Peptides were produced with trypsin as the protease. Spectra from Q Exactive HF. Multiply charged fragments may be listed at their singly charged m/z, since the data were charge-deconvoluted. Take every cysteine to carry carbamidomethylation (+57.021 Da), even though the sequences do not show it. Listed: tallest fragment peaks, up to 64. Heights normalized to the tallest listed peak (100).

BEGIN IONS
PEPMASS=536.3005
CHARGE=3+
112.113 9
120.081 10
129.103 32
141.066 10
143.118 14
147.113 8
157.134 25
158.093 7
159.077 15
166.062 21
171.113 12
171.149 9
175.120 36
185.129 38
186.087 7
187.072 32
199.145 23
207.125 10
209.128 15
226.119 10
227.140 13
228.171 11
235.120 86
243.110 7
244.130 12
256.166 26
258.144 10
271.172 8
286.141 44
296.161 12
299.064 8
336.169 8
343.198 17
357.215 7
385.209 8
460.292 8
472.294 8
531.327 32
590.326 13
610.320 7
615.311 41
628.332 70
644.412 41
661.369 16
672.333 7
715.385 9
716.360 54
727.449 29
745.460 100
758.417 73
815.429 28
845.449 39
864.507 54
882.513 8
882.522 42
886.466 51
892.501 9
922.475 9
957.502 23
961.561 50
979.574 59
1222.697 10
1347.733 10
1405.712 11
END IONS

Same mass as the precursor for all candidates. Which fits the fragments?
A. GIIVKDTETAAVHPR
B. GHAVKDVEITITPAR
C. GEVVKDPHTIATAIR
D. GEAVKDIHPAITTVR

C: GEVVKDPHTIATAIR.

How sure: almost certain
Peak labels: y1+ 175.120 | y4+ 460.292 | y5+ 531.327 | y6+ 644.412 | y7+ 745.460 | y8+ 882.513 | y9+ 979.574 | y11+ 1222.697 | b2+ 187.072 | b3+ 286.141 | b4+ 385.209 | b6+ 628.332 | y1-NH3+ 158.093 | y7-H2O+ 727.449 | y8-H2O+ 864.507 | y9-H2O+ 961.561 | b6-H2O+ 610.320 | a2+ 159.077 | a3+ 258.144 | a4+ 357.215 | int(IA-CO) 157.134 | int(VV-CO) 171.149 | int(IA) 185.129 | int(VV) 199.145 | int(PH-CO) 207.125 | int(VK) 228.171 | int(PH) 235.120 | int(KD) 244.130 | int(PHT) 336.169 | int(VKD) 343.198